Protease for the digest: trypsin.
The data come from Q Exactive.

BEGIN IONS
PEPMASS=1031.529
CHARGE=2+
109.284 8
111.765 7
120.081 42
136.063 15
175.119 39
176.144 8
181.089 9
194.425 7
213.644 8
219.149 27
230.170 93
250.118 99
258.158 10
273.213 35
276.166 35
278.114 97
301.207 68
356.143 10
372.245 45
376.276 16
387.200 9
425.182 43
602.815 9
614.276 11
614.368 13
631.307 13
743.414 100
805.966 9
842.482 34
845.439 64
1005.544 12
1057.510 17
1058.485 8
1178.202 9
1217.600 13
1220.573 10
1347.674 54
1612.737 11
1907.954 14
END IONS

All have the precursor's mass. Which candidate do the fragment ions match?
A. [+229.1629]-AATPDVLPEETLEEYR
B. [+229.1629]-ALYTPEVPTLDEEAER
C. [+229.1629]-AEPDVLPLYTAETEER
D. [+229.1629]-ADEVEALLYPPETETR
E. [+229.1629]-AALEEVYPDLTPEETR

Final answer: E, [+229.1629]-AALEEVYPDLTPEETR. Matched fragment ions of the b and y series: 3 for A, 2 for B, 2 for C, 3 for D and 12 for E.

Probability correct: 99%
Fragment annotation: y1 (175.119); y2 (276.166); y5 (631.307); y7 (845.439); y9 (1057.510); y10 (1220.573); b1 (301.207); b2 (372.245); b4 (614.368); b5 (743.414); b6 (842.482); b7 (1005.544); y2-H2O (258.158); y3-H2O (387.200); y5-NH3 (614.276); a1 (273.213); int(PEE) (356.143); whole tag (230.170)